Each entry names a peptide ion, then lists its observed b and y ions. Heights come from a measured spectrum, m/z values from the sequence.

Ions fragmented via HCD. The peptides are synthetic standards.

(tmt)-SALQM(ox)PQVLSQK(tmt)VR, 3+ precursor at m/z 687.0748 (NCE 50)
<peaks>
175.119; I=28 [y1+]
274.187; I=5 [y2+]
317.202; I=44 [b1+]
388.239; I=100 [b2+]
480.314; I=2 [y6++]
501.323; I=88 [b3+]
529.848; I=2 [y7++]
629.382; I=70 [b4+]
631.445; I=3 [y3+]
642.404; I=4 [y9++]
759.504; I=3 [y4+]
776.417; I=3 [b5+]
846.536; I=12 [y5+]
959.620; I=14 [y6+]
1058.688; I=8 [y7+]
1186.747; I=3 [y8+]
1283.800; I=11 [y9+]
</peaks>

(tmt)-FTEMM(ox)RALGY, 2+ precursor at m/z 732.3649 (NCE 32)
<peaks>
182.081; I=15 [y1+]
239.103; I=36 [y2+]
352.187; I=13 [y3+]
377.239; I=68 [b1+]
423.224; I=4 [y4+]
478.286; I=29 [b2+]
521.257; I=31 [b6++]
556.775; I=15 [b7++]
579.325; I=52 [y5+]
607.329; I=100 [b3+]
613.317; I=37 [b8++]
641.828; I=24 [b9++]
738.369; I=91 [b4+]
857.401; I=24 [y7+]
885.405; I=11 [b5+]
986.443; I=6 [y8+]
1087.491; I=34 [y9+]
</peaks>

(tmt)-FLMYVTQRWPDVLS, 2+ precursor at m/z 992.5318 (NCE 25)
<peaks>
377.239; I=14 [b1+]
490.323; I=14 [b2+]
530.282; I=11 [y5+]
621.363; I=17 [b3+]
634.855; I=5 [b8++]
716.361; I=9 [y6+]
727.894; I=16 [b9++]
776.421; I=2 [b10++]
784.427; I=9 [b4+]
833.934; I=100 [b11++]
872.462; I=5 [y7+]
883.469; I=55 [b12++]
940.010; I=84 [b13++]
984.543; I=11 [b6+]
1000.521; I=2 [y8+]
1101.569; I=13 [y9+]
1200.637; I=8 [y10+]
1268.702; I=7 [b8+]
1363.700; I=8 [y11+]
1454.782; I=5 [b9+]
1494.741; I=7 [y12+]
1607.825; I=3 [y13+]
</peaks>

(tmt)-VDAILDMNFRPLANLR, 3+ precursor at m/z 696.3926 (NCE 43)
<peaks>
175.119; I=87 [y1+]
288.203; I=19 [y2+]
329.239; I=28 [b1+]
342.214; I=13 [y6++]
402.246; I=11 [y3+]
444.266; I=94 [b2+]
473.283; I=15 [y4+]
493.798; I=17 [y8++]
515.303; I=91 [b3+]
586.367; I=12 [y5+]
616.340; I=70 [y10++]
628.387; I=77 [b4+]
683.420; I=100 [y6+]
741.471; I=21 [b5+]
856.498; I=70 [b6+]
879.970; I=9 [y15++]
900.487; I=12 [b14++]
</peaks>

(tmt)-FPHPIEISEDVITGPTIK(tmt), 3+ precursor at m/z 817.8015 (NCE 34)
<peaks>
306.179; I=5 [b3++]
344.234; I=8 [y4++]
354.705; I=2 [b4++]
372.744; I=1 [y5++]
376.276; I=22 [y1+]
377.239; I=5 [b1+]
411.247; I=8 [b5++]
474.291; I=1 [b2+]
475.768; I=36 [b6++]
489.360; I=9 [y2+]
532.311; I=17 [b7++]
575.827; I=5 [b8++]
590.407; I=5 [y3+]
611.350; I=26 [b3+]
640.348; I=5 [b9++]
687.460; I=27 [y4+]
697.861; I=100 [b10++]
744.482; I=32 [y5+]
747.396; I=26 [b11++]
803.938; I=3 [b12++]
821.487; I=5 [b5+]
845.529; I=31 [y6+]
950.530; I=4 [b6+]
958.613; I=10 [y7+]
1057.682; I=2 [y8+]
1063.614; I=3 [b7+]
1172.709; I=2 [y9+]
1388.783; I=1 [y11+]
1394.715; I=4 [b10+]
1493.784; I=2 [b11+]
</peaks>

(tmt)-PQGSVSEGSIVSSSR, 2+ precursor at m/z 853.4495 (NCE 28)
<peaks>
175.119; I=59 [y1+]
262.151; I=11 [y2+]
349.183; I=15 [y3+]
436.215; I=30 [y4+]
455.282; I=72 [b2+]
512.303; I=24 [b3+]
535.283; I=22 [y5+]
599.335; I=30 [b4+]
698.403; I=63 [b5+]
785.435; I=29 [b6+]
792.421; I=100 [y8+]
914.478; I=81 [b7+]
1008.496; I=52 [y10+]
1058.532; I=23 [b9+]
1107.564; I=20 [y11+]
1171.616; I=31 [b10+]
1251.618; I=48 [y13+]
1270.684; I=27 [b11+]
1379.676; I=10 [y14+]
1531.780; I=16 [b14+]
</peaks>

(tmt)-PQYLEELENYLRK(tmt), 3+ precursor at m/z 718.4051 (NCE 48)
<peaks>
327.223; I=2 [b1+]
376.276; I=100 [y1+]
404.766; I=3 [y4++]
455.282; I=79 [b2+]
461.787; I=12 [y5++]
532.377; I=5 [y2+]
582.851; I=7 [y7++]
618.345; I=68 [b3+]
645.461; I=3 [y3+]
711.893; I=2 [y9++]
731.429; I=35 [b4+]
768.435; I=5 [y10++]
808.524; I=3 [y4+]
860.472; I=42 [b5+]
922.567; I=9 [y5+]
989.514; I=35 [b6+]
1051.610; I=6 [y6+]
1102.598; I=6 [b7+]
1164.694; I=6 [y7+]
1231.641; I=3 [b8+]
1293.736; I=6 [y8+]
1345.684; I=3 [b9+]
1422.779; I=4 [y9+]
1535.863; I=3 [y10+]
</peaks>

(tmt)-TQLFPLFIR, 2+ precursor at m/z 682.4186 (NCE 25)
<peaks>
175.119; I=100 [y1+]
288.203; I=8 [y2+]
331.218; I=55 [b1+]
435.271; I=5 [y3+]
459.276; I=28 [b2+]
572.361; I=41 [b3+]
645.408; I=40 [y5+]
719.429; I=90 [b4+]
792.477; I=43 [y6+]
905.561; I=32 [y7+]
929.566; I=57 [b6+]
1033.619; I=57 [y8+]
1076.634; I=62 [b7+]
1189.718; I=72 [b8+]
</peaks>

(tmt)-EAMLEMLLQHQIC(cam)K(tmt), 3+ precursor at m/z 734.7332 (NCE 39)
<peaks>
268.657; I=3 [y2++]
359.213; I=13 [b1+]
376.276; I=30 [y1+]
430.250; I=13 [b2+]
457.758; I=29 [y5++]
536.306; I=64 [y2+]
561.290; I=27 [b3+]
578.329; I=4 [y7++]
649.390; I=88 [y3+]
674.374; I=28 [b4+]
713.375; I=10 [b10++]
777.449; I=66 [y4+]
803.417; I=100 [b5+]
914.508; I=39 [y5+]
934.458; I=95 [b6+]
1042.567; I=8 [y6+]
1047.542; I=61 [b7+]
1155.651; I=6 [y7+]
1160.626; I=24 [b8+]
1288.684; I=13 [b9+]
</peaks>

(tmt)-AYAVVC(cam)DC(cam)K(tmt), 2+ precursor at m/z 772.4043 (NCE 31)
<peaks>
301.207; I=48 [b1+]
376.276; I=15 [y1+]
464.271; I=38 [b2+]
535.308; I=57 [b3+]
536.306; I=100 [y2+]
634.376; I=58 [b4+]
651.333; I=12 [y3+]
733.445; I=29 [b5+]
811.364; I=49 [y4+]
893.475; I=9 [b6+]
910.432; I=58 [y5+]
1008.502; I=60 [b7+]
1009.501; I=49 [y6+]
1080.538; I=30 [y7+]
1168.533; I=4 [b8+]
1243.601; I=37 [y8+]
</peaks>

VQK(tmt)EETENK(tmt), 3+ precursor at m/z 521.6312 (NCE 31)
<peaks>
228.134; I=36 [b2+]
293.200; I=33 [b3++]
310.184; I=3 [y3++]
357.721; I=18 [b4++]
360.708; I=5 [y4++]
376.276; I=33 [y1+]
422.242; I=16 [b5++]
472.766; I=9 [b6++]
490.319; I=85 [y2+]
537.287; I=6 [b7++]
585.392; I=13 [b3+]
619.361; I=62 [y3+]
668.380; I=100 [y7++]
714.435; I=12 [b4+]
720.409; I=96 [y4+]
732.409; I=9 [y8++]
843.477; I=17 [b5+]
849.452; I=19 [y5+]
944.525; I=4 [b6+]
978.494; I=8 [y6+]
</peaks>

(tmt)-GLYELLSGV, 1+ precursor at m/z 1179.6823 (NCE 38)
<peaks>
287.192; I=24 [b1+]
400.276; I=37 [b2+]
563.339; I=33 [b3+]
692.382; I=100 [b4+]
805.466; I=36 [b5+]
918.550; I=11 [b6+]
1005.582; I=3 [b7+]
1062.603; I=1 [b8+]
</peaks>

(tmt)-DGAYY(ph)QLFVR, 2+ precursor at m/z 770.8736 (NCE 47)
<peaks>
175.119; I=89 [y1+]
274.187; I=21 [y2+]
345.197; I=48 [b1+]
402.219; I=31 [b2+]
421.256; I=17 [y3+]
453.218; I=2 [y6++]
473.256; I=73 [b3+]
534.340; I=9 [y4+]
636.319; I=100 [b4+]
662.398; I=5 [y5+]
879.349; I=26 [b5+]
905.428; I=2 [y6+]
1007.407; I=14 [b6+]
1120.491; I=2 [b7+]
1196.550; I=8 [y9+]
</peaks>